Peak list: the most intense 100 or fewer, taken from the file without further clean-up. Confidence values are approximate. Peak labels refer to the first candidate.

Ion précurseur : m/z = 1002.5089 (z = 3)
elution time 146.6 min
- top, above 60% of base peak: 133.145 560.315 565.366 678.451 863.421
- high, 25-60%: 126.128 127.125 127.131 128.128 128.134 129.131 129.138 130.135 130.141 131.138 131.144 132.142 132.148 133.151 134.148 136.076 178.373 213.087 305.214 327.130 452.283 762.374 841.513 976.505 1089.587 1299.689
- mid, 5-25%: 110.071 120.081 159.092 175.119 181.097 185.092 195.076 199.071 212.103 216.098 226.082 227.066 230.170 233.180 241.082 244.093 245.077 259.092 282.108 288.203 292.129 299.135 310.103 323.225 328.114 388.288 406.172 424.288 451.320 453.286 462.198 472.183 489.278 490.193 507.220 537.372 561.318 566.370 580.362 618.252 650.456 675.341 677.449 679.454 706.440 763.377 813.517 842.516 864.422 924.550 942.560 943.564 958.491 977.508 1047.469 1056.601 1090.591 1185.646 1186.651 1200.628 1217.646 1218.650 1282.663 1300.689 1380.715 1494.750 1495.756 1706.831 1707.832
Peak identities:
175.12  y1 +R
288.20  y2 +I
489.28  y4 +SN
560.32  y5 +A
675.34  y6 +D
762.37  y7 +S
863.42  y8 +T
976.51  y9 +I
1089.59  y10 +L
1217.65  y11 +Q
1380.72  y12 +Y
1494.75  y13 +N
1706.83  y15 +PD
452.28  b1 +[+304.2071]-F
565.37  b2 +L
678.45  b3 +L
841.51  b4 +Y
942.56  b5 +T
1056.60  b6 +N
1185.65  b7 +E
1299.69  b8 +N
958.49  y9-H2O
1200.63  y11-NH3
924.55  b5-H2O
1282.66  b8-NH3
424.29  a1
537.37  a2
650.46  a3
813.52  a4
185.09  int(PD-CO)
212.10  int(NP)
213.09  int(PD)
216.10  int(TN)
226.08  int(NE-H2O)
244.09  int(NE)
292.13  int(YQ)
327.13  int(NPD)
406.17  int(NYQ)
490.19  int(PDNY)
618.25  int(PDNYQ)
120.08  Imm-F
136.08  Imm-Y
305.21  whole tag
126.13  tag reporter
127.13  tag reporter
127.13  tag reporter
128.13  tag reporter
128.13  tag reporter
129.13  tag reporter
129.14  tag reporter
130.14  tag reporter
130.14  tag reporter
131.14  tag reporter
131.14  tag reporter
132.14  tag reporter
132.15  tag reporter
133.15  tag reporter
133.15  tag reporter
134.15  tag reporter
453.29  b1 isotope
561.32  y5 isotope
566.37  b2 isotope
679.45  b3 isotope
763.38  y7 isotope
842.52  b4 isotope
864.42  y8 isotope
943.56  b5 isotope
977.51  y9 isotope
1090.59  y10 isotope
1186.65  b7 isotope
1218.65  y11 isotope
1300.69  b8 isotope
1495.76  y13 isotope
1707.83  y15 isotope
ID: [+304.2071]-FLLYTNENPDNYQLITSDASNIR
Confidence: 99%
Lower-ranked matches: none close
PTMs: a TMTpro tag on the N-terminus | Monoisotopic mass: 3004.5103 Da | Explained intensity: 88% | Backbone bonds with an ion: 20 of 22 | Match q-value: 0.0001

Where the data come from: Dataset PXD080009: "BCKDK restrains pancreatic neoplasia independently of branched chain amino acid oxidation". The sample originates from Mus musculus. The sample: material: pancreas tissue; extract: phosphopeptide enrichment (Fe-NTA). The enzyme used for digestion was trypsin. Instrument: Orbitrap Fusion Lumos (fragmentation by HCD).